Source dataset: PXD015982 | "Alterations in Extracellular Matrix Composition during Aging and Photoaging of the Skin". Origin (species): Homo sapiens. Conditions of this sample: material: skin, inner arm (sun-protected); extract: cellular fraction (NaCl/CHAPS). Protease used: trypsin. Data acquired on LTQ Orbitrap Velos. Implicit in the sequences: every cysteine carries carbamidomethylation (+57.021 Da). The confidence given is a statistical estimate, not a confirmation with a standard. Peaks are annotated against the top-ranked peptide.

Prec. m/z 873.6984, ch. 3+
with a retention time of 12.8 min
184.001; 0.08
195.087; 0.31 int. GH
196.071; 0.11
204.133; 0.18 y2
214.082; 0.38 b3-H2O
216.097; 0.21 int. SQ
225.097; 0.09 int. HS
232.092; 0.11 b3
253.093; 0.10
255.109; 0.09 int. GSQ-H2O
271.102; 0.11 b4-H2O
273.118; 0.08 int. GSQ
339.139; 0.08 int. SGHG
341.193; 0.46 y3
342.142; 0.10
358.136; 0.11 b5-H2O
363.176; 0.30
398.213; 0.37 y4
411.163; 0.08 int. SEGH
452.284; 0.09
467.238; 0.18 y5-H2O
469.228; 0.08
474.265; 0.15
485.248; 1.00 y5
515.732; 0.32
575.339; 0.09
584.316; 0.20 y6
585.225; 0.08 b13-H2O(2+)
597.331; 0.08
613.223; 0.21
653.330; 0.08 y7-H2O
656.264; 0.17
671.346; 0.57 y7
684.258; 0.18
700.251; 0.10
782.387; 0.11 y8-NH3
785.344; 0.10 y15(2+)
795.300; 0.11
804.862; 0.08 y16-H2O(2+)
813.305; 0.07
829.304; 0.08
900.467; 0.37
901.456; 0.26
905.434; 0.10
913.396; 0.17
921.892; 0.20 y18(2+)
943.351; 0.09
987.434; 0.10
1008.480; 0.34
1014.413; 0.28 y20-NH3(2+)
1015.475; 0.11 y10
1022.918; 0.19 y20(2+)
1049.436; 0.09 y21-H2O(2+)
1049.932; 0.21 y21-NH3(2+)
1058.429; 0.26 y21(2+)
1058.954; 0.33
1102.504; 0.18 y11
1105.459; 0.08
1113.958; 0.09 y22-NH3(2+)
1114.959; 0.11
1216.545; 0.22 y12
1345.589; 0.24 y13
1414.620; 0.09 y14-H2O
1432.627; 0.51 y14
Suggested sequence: GSSGSQASDSEGHSENSDTQSVSGHGK
Estimated confidence: almost certain, 99%
Close rivals: none
Mods: none
Calculated mass: 2618.0713 Da
Share of listed intensity explained: 64%
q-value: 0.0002
Protein: Filaggrin (FLG, P20930)
Residues: 416-442
Precursor neutral mass: 2618.073 Da
Order taken from the database: G1-S3, G4-Q6, S8-D9, S10-G12, D18-Q20, G26-K27